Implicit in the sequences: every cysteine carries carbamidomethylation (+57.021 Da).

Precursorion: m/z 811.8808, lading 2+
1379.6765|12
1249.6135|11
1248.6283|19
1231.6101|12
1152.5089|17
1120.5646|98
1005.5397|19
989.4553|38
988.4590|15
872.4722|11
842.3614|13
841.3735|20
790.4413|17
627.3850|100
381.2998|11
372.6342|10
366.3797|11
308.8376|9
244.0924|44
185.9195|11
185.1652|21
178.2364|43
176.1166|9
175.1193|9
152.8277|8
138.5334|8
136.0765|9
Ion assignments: 136.0765 Y immonium, 175.1193 y1, 244.0924 b2, 627.3850 y5, 790.4413 y6, 1005.5397 y8, 1120.5646 y9, 1231.6101 y10-NH3, 1248.6283 y10, 1379.6765 y11
Ranking:
- NEMQDNTYPEILR [confident, 99%]
Modifications: none | Elemental formula: C68H107N19O25S | Mass error: +4.0 ppm | Intensity explained: 56% | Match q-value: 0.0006 | Order not fixed by the main ion series: N1-E2, N6-T7, P9-L12

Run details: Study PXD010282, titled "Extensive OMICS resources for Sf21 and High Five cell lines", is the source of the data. Species listed for the study: Spodoptera frugiperda and Trichoplusia ni. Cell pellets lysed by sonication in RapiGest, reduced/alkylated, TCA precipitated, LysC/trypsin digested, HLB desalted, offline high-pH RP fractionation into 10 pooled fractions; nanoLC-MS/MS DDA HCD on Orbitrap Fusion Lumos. Sample details: strain: High Five; material: cells; extract: tryptic peptides, high pH reversed-phase prefractionated; method: MaxQuant Andromeda peak list, HCD FTMS. Protease: trypsin. Processing: isotope clusters collapsed and converted to charge 1; other peaks left as measured.